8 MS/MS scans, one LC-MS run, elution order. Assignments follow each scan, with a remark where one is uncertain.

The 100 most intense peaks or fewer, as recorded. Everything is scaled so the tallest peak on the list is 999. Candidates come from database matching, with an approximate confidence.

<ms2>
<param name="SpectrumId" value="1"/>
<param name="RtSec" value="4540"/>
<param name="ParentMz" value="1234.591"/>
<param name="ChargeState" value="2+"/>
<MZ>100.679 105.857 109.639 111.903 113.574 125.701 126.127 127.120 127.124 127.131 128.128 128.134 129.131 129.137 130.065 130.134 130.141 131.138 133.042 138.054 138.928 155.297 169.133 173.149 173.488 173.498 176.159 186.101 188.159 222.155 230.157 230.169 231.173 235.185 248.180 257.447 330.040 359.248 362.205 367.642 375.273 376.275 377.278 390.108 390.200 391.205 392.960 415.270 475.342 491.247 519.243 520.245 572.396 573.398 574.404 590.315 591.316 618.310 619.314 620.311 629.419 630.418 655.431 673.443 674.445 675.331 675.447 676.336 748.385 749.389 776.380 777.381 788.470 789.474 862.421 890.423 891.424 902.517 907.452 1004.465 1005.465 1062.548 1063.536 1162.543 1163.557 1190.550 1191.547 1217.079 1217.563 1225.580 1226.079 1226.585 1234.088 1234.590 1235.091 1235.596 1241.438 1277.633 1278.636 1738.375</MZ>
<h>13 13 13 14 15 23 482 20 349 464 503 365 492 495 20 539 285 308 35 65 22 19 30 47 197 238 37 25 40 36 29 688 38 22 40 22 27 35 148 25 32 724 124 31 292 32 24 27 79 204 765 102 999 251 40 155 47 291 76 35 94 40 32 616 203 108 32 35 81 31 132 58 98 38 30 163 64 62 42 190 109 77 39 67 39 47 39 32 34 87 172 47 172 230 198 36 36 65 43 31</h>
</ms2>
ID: [TMT6plex]-C[Carbamidomethyl]EVGTNNWSQC[Carbamidomethyl]NDTPVK[TMT6plex] with an M+1 precursor
Certainty: very strong
Chemical formula: C97[13C]8H165N27[15N]2O35S2 | Explained intensity: 89%
Ion assignments:
- 126.13: reporter
- 127.12: reporter
- 127.12: reporter
- 127.13: reporter
- 128.13: reporter
- 128.13: reporter
- 129.13: reporter
- 129.14: reporter
- 130.13: reporter
- 130.14: reporter
- 131.14: reporter
- 133.04: imm(C(cam))
- 230.17: intact tag
- 231.17: intact tag isotope
- 359.25: y1-NH3
- 362.21: a1
- 376.28: y1
- 377.28: y1 isotope
- 390.11: internal C[Carbamidomethyl]ND
- 390.20: b1
- 391.21: b1 isotope
- 475.34: y2
- 491.25: a2
- 519.24: b2
- 520.25: b2 isotope
- 572.40: y3
- 573.40: y3 isotope
- 574.40: y3 2nd isotope
- 590.32: a3
- 591.32: a3 isotope
- 618.31: b3
- 619.31: b3 isotope
- 655.43: y4-H2O
- 673.44: y4
- 674.45: y4 isotope
- 675.33: b4
- 675.45: y4 2nd isotope
- 676.34: b4 isotope
- 748.39: a5
- 749.39: a5 isotope
- 776.38: b5
- 777.38: b5 isotope
- 788.47: y5
- 789.47: y5 isotope
- 862.42: a6
- 890.42: b6
- 891.42: b6 isotope
- 902.52: y6
- 1004.47: b7
- 1005.47: b7 isotope
- 1062.55: y7
- 1162.54: a8
- 1190.55: b8
- 1191.55: b8 isotope
- 1225.58: precursor-NH3++
- 1226.08: precursor-NH3++ isotope
- 1226.59: precursor-NH3++ 2nd isotope
- 1234.09: precursor++
- 1234.59: precursor++ isotope
- 1235.09: precursor++ 2nd isotope
- 1235.60: precursor++ 3rd isotope
- 1277.63: y9
- 1278.64: y9 isotope

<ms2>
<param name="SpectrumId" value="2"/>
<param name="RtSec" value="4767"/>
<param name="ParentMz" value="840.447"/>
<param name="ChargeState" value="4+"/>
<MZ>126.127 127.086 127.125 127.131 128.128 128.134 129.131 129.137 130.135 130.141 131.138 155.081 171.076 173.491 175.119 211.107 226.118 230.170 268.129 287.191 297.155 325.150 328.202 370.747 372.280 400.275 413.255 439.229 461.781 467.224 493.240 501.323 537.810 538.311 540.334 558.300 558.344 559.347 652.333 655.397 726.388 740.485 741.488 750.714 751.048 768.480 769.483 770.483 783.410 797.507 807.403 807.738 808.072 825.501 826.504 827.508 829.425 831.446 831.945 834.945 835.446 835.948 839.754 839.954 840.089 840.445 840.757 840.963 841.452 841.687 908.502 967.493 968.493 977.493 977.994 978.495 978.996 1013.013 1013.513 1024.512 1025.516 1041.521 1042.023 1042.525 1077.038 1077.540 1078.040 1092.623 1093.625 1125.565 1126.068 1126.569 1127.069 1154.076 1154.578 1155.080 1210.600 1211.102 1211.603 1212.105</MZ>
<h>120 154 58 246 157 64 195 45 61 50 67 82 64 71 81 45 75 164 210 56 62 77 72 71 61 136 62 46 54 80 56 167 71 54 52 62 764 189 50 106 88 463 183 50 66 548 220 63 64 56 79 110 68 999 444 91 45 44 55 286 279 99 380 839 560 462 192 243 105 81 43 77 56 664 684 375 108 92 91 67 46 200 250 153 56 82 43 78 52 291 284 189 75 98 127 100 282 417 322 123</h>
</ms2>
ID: unknown

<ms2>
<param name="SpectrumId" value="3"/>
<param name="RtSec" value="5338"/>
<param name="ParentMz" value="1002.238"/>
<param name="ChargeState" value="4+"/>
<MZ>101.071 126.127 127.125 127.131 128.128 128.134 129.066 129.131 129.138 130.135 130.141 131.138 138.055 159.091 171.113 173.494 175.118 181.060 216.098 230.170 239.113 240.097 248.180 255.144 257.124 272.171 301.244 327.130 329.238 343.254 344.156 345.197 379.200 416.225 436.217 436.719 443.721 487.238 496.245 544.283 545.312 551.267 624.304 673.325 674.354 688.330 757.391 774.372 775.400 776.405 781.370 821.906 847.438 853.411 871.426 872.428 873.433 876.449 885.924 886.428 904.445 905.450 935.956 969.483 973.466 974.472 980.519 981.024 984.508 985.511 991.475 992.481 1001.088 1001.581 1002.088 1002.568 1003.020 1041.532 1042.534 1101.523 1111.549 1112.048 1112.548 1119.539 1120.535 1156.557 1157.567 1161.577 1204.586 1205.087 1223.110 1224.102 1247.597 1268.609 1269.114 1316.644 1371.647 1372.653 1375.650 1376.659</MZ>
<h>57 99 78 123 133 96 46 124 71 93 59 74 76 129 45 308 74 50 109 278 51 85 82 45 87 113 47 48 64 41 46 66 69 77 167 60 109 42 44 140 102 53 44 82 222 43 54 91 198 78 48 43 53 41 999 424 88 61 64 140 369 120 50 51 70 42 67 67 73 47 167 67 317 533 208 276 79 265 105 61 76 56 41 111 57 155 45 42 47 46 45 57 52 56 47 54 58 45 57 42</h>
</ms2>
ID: [TMT6plex]-VSEETESQQQWDTSK[TMT6plex]GEQVSQN[Deamidated]GLPTEQGSPR
Certainty: very strong
Chemical formula: C161[13C]8H267N45[15N]2O65 | Explained intensity: 70%
Ion assignments:
- 101.07: imm(Q)
- 126.13: reporter
- 127.13: reporter
- 127.13: reporter
- 128.13: reporter
- 128.13: reporter
- 129.13: reporter
- 129.14: reporter
- 130.14: reporter
- 130.14: reporter
- 131.14: reporter
- 159.09: imm(W)
- 171.11: internal GL
- 175.12: y1
- 216.10: internal SQ
- 230.17: intact tag
- 255.14: y2-NH3
- 257.12: internal QQ
- 272.17: y2
- 301.24: a1
- 329.24: b1
- 344.16: internal SQQ
- 416.23: y4
- 436.22: y8++
- 436.72: y8++ isotope
- 544.28: y5
- 545.31: b3
- 673.33: y6
- 674.35: b4
- 757.39: b5-H2O
- 774.37: y7
- 775.40: b5
- 776.41: b5 isotope
- 853.41: y8-H2O
- 871.43: y8
- 872.43: y8 isotope
- 873.43: y8 2nd isotope
- 876.45: a6
- 886.43: b6-H2O
- 904.45: b6
- 905.45: b6 isotope
- 973.47: b7-H2O
- 974.47: b7-H2O isotope
- 984.51: y9
- 985.51: y9 isotope
- 991.48: b7
- 992.48: b7 isotope
- 1041.53: y10
- 1042.53: y10 isotope
- 1101.52: b8-H2O
- 1111.55: b15++
- 1112.05: b15++ isotope
- 1112.55: b15++ 2nd isotope
- 1119.54: b8
- 1120.54: b8 isotope
- 1156.56: y11
- 1157.57: y11 isotope
- 1204.59: b17++
- 1205.09: b17++ isotope
- 1223.11: y21++
- 1247.60: b9
- 1268.61: b18++
- 1269.11: b18++ isotope
- 1371.65: y13
- 1372.65: y13 isotope
- 1375.65: b10
- 1376.66: b10 isotope

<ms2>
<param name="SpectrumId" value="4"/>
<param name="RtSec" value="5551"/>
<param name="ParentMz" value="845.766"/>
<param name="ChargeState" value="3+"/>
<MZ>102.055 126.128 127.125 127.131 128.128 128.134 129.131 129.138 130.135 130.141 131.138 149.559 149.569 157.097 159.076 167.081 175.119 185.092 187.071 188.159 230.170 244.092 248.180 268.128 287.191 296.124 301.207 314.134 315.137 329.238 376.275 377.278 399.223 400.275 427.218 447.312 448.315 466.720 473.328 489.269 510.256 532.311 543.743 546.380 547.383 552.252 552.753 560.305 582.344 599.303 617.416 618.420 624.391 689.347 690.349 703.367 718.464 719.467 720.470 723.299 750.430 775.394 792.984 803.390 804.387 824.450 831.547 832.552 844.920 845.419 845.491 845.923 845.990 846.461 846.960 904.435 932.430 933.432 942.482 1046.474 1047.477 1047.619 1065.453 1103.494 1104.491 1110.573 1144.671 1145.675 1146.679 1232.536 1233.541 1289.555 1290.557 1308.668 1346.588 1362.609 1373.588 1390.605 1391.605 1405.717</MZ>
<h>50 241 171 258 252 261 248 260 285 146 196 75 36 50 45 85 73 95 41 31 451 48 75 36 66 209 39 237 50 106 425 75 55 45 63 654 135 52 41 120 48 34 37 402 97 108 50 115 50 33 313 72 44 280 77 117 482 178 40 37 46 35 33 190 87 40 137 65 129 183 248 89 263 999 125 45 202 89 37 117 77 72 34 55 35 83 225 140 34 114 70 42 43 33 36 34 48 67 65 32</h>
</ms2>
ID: [TMT6plex]-VC[Carbamidomethyl]AENENGEGTPSEITAVAK[TMT6plex] with an M+1 precursor
Certainty: very strong
Chemical formula: C100[13C]8H178N26[15N]2O39S | Explained intensity: 73%
Ion assignments:
- 102.06: imm(E)
- 126.13: reporter
- 127.13: reporter
- 127.13: reporter
- 128.13: reporter
- 128.13: reporter
- 129.13: reporter
- 129.14: reporter
- 130.14: reporter
- 130.14: reporter
- 131.14: reporter
- 157.10: internal PS-CO
- 159.08: internal GT
- 167.08: internal PS-H2O
- 185.09: internal PS
- 187.07: internal GE
- 230.17: intact tag
- 244.09: internal EN
- 296.12: internal PSE-H2O
- 314.13: internal PSE
- 315.14: internal PSE isotope
- 329.24: b1
- 376.28: y1
- 377.28: y1 isotope
- 427.22: internal PSEI
- 447.31: y2
- 448.32: y2 isotope
- 489.27: b2
- 532.31: a3
- 546.38: y3
- 547.38: y3 isotope
- 560.31: b3
- 599.30: internal PSEITA
- 617.42: y4
- 618.42: y4 isotope
- 689.35: b4
- 690.35: b4 isotope
- 718.46: y5
- 719.47: y5 isotope
- 720.47: y5 2nd isotope
- 775.39: a5
- 803.39: b5
- 804.39: b5 isotope
- 831.55: y6
- 832.55: y6 isotope
- 904.44: a6
- 932.43: b6
- 933.43: b6 isotope
- 1046.47: b7
- 1047.48: b7 isotope
- 1047.62: y8
- 1103.49: b8
- 1104.49: b8 isotope
- 1144.67: y9
- 1145.68: y9 isotope
- 1146.68: y9 2nd isotope
- 1232.54: b9
- 1233.54: b9 isotope
- 1289.56: b10
- 1290.56: b10 isotope
- 1362.61: a11
- 1373.59: b11-NH3
- 1390.61: b11
- 1391.61: b11 isotope

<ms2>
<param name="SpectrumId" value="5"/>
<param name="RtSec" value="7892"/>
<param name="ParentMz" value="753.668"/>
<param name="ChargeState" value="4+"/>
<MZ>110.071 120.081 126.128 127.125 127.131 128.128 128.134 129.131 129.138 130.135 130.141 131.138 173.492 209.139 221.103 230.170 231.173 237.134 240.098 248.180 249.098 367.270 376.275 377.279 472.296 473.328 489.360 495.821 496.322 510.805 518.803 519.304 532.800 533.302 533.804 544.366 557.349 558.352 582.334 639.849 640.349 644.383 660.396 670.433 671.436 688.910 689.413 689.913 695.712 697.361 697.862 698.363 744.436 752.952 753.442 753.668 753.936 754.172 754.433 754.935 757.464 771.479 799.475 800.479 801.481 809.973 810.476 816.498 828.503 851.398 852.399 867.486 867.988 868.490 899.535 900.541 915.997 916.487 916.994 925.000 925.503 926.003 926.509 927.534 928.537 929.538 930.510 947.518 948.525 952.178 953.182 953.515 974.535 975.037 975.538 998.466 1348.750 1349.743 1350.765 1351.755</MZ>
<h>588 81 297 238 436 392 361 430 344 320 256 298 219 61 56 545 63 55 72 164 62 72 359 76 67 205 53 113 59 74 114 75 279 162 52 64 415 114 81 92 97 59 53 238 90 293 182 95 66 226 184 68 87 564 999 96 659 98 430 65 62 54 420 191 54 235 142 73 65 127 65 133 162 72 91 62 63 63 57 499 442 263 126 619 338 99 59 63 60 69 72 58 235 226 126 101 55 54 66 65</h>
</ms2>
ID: [TMT6plex]-VK[Succinyl]LEQHVDDLEGSLEQEK[TMT6plex]K[TMT6plex]
Certainty: strong
Chemical formula: C123[13C]12H222N29[15N]3O44 | Explained intensity: 71%
Ion assignments:
- 110.07: imm(H)
- 126.13: reporter
- 127.13: reporter
- 127.13: reporter
- 128.13: reporter
- 128.13: reporter
- 129.13: reporter
- 129.14: reporter
- 130.14: reporter
- 130.14: reporter
- 131.14: reporter
- 209.14: internal HV-CO
- 230.17: intact tag
- 231.17: intact tag isotope
- 237.13: internal HV
- 367.27: y2++
- 376.28: y1
- 377.28: y1 isotope
- 495.82: y4++
- 496.32: y4++ isotope
- 532.80: b6++
- 533.30: b6++ isotope
- 533.80: b6++ 2nd isotope
- 557.35: b2
- 558.35: b2 isotope
- 582.33: b7++
- 639.85: b8++
- 640.35: b8++ isotope
- 660.40: y7++
- 670.43: b3
- 671.44: b3 isotope
- 688.91: y8++
- 689.41: y8++ isotope
- 689.91: y8++ 2nd isotope
- 695.71: y14+++
- 697.36: b9++
- 697.86: b9++ isotope
- 698.36: b9++ 2nd isotope
- 753.67: precursor++++
- 771.48: a4
- 799.48: b4
- 800.48: b4 isotope
- 801.48: b4 2nd isotope
- 809.97: y10++
- 810.48: y10++ isotope
- 867.49: y11++
- 867.99: y11++ isotope
- 868.49: y11++ 2nd isotope
- 899.54: a5
- 900.54: a5 isotope
- 916.00: y12-H2O++
- 916.49: y12-NH3++
- 916.99: y12-NH3++ isotope
- 925.00: y12++
- 925.50: y12++ isotope
- 926.00: y12++ 2nd isotope
- 926.51: y12++ 3rd isotope
- 927.53: b5
- 928.54: b5 isotope
- 929.54: b5 2nd isotope
- 974.54: y13++
- 975.04: y13++ isotope
- 975.54: y13++ 2nd isotope

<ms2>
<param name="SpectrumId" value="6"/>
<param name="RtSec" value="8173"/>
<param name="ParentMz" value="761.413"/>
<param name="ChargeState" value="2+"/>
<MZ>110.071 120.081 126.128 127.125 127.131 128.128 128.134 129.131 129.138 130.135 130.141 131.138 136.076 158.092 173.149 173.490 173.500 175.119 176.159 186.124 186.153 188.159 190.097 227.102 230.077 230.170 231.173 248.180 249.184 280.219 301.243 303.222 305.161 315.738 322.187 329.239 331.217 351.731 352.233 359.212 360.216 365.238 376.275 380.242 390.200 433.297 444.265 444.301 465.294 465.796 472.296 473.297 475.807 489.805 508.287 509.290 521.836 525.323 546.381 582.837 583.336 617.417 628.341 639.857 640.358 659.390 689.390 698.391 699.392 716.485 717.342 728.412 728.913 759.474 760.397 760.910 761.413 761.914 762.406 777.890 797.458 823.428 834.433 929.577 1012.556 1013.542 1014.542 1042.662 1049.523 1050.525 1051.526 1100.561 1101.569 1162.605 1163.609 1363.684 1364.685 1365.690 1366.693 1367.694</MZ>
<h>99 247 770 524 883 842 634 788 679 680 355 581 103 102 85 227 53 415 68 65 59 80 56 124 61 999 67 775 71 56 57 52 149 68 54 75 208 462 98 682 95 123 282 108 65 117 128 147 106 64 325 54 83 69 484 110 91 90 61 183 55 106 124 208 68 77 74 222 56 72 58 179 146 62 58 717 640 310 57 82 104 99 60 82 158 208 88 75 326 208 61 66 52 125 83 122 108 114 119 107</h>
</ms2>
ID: [TMT6plex]-ELPEVTDSVFR with an M+1 precursor
Certainty: very strong
Chemical formula: C65[13C]4H110N15[15N]O22 | Explained intensity: 68%
Ion assignments:
- 120.08: imm(F)
- 126.13: reporter
- 127.13: reporter
- 127.13: reporter
- 128.13: reporter
- 128.13: reporter
- 129.13: reporter
- 129.14: reporter
- 130.14: reporter
- 130.14: reporter
- 131.14: reporter
- 158.09: y1-NH3
- 175.12: y1
- 230.17: intact tag
- 231.17: intact tag isotope
- 305.16: y2-NH3
- 322.19: y2
- 331.22: a1
- 359.21: b1
- 360.22: b1 isotope
- 444.30: a2
- 472.30: b2
- 473.30: b2 isotope
- 508.29: y4
- 509.29: y4 isotope
- 698.39: b4
- 699.39: b4 isotope
- 760.91: precursor++
- 761.41: precursor++ isotope
- 761.91: precursor++ 2nd isotope
- 797.46: b5
- 823.43: y7
- 1013.54: b7
- 1014.54: b7 isotope
- 1049.52: y9
- 1050.53: y9 isotope
- 1051.53: y9 2nd isotope
- 1100.56: b8
- 1101.57: b8 isotope
- 1162.61: y10
- 1163.61: y10 isotope

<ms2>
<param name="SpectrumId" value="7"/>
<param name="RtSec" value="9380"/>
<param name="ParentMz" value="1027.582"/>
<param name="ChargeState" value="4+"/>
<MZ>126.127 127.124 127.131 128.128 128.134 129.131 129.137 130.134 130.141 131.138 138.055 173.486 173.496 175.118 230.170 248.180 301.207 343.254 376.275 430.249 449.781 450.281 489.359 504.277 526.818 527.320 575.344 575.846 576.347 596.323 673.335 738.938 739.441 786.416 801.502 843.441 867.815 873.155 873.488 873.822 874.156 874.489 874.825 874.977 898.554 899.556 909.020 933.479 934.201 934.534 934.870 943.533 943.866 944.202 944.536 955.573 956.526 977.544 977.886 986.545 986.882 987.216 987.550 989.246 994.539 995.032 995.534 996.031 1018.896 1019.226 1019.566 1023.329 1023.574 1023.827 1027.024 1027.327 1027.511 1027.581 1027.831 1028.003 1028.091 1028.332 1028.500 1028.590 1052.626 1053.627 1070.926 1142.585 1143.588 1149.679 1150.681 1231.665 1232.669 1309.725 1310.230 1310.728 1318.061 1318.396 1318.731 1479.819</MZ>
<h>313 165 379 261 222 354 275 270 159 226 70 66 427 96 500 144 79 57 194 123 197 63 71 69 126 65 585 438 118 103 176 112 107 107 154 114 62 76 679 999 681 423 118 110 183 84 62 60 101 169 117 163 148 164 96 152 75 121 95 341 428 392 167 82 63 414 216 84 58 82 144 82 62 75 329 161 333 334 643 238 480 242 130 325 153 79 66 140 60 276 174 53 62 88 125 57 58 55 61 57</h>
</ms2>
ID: [TMT6plex]-AENEIGIGEPSLPSRPVVAK[TMT6plex]DPIEPPGPPTNLK[TMT6plex] with an M+1 precursor
Certainty: very strong
Chemical formula: C176[13C]12H308N43[15N]3O55 | Explained intensity: 70%
Ion assignments:
- 126.13: reporter
- 127.12: reporter
- 127.13: reporter
- 128.13: reporter
- 128.13: reporter
- 129.13: reporter
- 129.14: reporter
- 130.13: reporter
- 130.14: reporter
- 131.14: reporter
- 230.17: intact tag
- 301.21: b1
- 376.28: y1
- 430.25: b2
- 449.78: y6++
- 450.28: y6++ isotope
- 489.36: y2
- 526.82: y8++
- 527.32: y8++ isotope
- 575.34: y9++
- 575.85: y9++ isotope
- 576.35: y9++ 2nd isotope
- 673.34: b4
- 786.42: b5
- 801.50: y5
- 843.44: b6
- 873.49: b21+++
- 873.82: b21+++ isotope
- 874.16: b21+++ 2nd isotope
- 874.49: b21+++ 3rd isotope
- 898.55: y6
- 899.56: y6 isotope
- 943.53: b23+++
- 943.87: b23+++ isotope
- 944.20: b23+++ 2nd isotope
- 944.54: b23+++ 3rd isotope
- 955.57: y7
- 956.53: b7
- 986.55: b24+++
- 986.88: b24+++ isotope
- 987.22: b24+++ 2nd isotope
- 987.55: b24+++ 3rd isotope
- 1018.90: b25+++
- 1019.23: b25+++ isotope
- 1019.57: b25+++ 2nd isotope
- 1027.33: precursor++++
- 1027.58: precursor++++ isotope
- 1027.83: precursor++++ 2nd isotope
- 1052.63: y8
- 1053.63: y8 isotope
- 1142.59: b9
- 1143.59: b9 isotope
- 1149.68: y9
- 1150.68: y9 isotope
- 1309.73: b21++
- 1310.23: b21++ isotope
- 1310.73: b21++ 2nd isotope

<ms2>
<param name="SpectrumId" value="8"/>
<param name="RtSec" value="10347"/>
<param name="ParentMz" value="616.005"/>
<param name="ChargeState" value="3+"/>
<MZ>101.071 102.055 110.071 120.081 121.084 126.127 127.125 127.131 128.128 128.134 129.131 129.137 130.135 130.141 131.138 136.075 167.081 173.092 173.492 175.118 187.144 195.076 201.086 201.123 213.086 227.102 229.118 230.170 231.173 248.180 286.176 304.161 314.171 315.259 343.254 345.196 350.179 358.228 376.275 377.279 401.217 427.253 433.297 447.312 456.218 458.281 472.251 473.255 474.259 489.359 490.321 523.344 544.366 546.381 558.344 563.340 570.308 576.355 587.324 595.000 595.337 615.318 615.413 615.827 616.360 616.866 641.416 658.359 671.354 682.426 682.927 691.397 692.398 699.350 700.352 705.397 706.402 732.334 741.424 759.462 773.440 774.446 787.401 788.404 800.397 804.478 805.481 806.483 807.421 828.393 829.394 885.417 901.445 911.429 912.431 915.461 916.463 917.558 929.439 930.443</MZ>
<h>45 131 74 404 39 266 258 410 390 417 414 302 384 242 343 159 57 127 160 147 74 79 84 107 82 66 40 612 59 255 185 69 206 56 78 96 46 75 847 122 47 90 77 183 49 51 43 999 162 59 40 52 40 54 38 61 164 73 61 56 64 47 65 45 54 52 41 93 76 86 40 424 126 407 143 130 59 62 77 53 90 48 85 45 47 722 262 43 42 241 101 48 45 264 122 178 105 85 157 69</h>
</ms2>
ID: [TMT6plex]-GADPEETILN[Ammonia-loss]AFK[TMT6plex]
Certainty: moderate
Ion assignments:
- 102.06: imm(E)
- 120.08: imm(F)
- 121.08: imm(F) isotope
- 126.13: reporter
- 127.13: reporter
- 127.13: reporter
- 128.13: reporter
- 128.13: reporter
- 129.13: reporter
- 129.14: reporter
- 130.14: reporter
- 130.14: reporter
- 131.14: reporter
- 213.09: internal DP
- 227.10: internal PE
- 230.17: intact tag
- 231.17: intact tag isotope
- 358.23: b2
- 376.28: y1
- 377.28: y1 isotope
- 473.26: b3
- 474.26: b3 isotope
- 523.34: y2
- 570.31: b4
- 671.35: a5
- 691.40: y4
- 692.40: y4 isotope
- 699.35: b5
- 700.35: b5 isotope
- 800.40: a6
- 804.48: y5
- 805.48: y5 isotope
- 806.48: y5 2nd isotope
- 828.39: b6
- 829.39: b6 isotope
- 901.45: a7
- 911.43: b7-H2O
- 912.43: b7-H2O isotope
- 917.56: y6
- 929.44: b7
- 930.44: b7 isotope

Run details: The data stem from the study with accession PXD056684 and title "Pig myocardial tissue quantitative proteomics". The sample comes from Sus scrofa domesticus. Sample details: strain: Large White; material: myocardial tissue. Cleavage enzyme: trypsin. MS2 spectra: HCD, acquired on Orbitrap Fusion.